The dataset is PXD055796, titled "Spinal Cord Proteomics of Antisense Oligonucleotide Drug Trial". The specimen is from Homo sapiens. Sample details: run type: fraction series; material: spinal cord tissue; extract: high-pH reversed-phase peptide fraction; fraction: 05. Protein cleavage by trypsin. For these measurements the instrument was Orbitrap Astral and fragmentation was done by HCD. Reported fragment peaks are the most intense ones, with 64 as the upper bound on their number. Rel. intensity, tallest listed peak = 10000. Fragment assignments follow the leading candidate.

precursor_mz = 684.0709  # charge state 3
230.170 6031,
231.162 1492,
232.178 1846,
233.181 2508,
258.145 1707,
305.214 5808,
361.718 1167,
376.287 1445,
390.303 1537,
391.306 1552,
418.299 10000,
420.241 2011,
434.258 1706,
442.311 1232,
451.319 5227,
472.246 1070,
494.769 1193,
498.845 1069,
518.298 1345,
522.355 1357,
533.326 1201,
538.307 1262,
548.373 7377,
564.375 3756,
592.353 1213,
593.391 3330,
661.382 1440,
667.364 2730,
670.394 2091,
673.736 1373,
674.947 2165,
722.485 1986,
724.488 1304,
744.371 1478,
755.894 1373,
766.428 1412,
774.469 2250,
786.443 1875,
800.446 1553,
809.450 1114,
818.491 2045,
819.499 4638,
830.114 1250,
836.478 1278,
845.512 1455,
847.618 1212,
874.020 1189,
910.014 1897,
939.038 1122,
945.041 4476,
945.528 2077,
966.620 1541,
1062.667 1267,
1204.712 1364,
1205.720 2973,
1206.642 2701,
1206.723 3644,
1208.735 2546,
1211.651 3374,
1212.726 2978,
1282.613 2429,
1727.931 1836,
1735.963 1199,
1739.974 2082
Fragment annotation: 451.32 = y1, 442.31 = y2^2, 564.38 = y4^2, 418.30 = b1, 533.33 = b2, 800.45 = b9^2, 390.30 = a1, 305.21 = intact tag
Candidate sequences:
1. [+304.2071]-LDSSSEPFK[+304.2071]K[+304.2071], probability 0.98
Calculated monoisotopic mass: 2049.1928 Da
Mass error: -0.9 ppm
Matched intensity: 21%
Bond coverage: 5 of 9
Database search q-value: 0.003
Protein: TSC22 domain family protein 1 (TSC22D1, Q15714)
Protein's organism: Homo sapiens